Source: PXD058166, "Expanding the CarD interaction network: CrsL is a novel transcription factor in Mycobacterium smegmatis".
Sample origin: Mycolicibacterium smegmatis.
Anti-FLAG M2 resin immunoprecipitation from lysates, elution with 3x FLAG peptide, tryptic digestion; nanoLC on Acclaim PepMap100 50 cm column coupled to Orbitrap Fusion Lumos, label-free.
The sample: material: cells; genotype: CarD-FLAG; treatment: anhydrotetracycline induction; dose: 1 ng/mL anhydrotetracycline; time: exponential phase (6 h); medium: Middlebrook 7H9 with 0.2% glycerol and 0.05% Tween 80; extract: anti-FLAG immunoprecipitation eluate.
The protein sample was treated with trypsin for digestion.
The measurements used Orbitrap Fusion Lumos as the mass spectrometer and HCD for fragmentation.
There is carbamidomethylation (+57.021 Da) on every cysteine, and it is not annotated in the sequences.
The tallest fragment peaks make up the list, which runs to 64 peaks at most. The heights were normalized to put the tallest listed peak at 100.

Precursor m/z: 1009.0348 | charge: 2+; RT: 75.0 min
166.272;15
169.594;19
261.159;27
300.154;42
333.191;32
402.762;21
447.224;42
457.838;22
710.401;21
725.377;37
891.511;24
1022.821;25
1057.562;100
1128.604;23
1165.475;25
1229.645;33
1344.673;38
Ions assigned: 333.191 (y(2) +WK), 1128.604 (y(11)), 1229.645 (y(12) +T), 1344.673 (y(13) +D), 261.159 (b(2) +LF), 447.224 (b(4) +GE), 1057.562 (b(10)), 300.154 (internal-GEL)
Match: LFGELLDTAPTLGAGLDWK 0.90
Modified residues: none; Molecular formula: C94H145N21O28; Cleavages seen: 7 of 18; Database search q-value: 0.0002; Protein match: Ribonuclease 3 (rnc, A0QV20); Residues: 145-163; Species: Mycolicibacterium smegmatis; Precursor neutral mass: 2016.055 Da; Residues the ladder does not order: L1-F2, G3-E4, A9-P10, T11-D17, W18-K19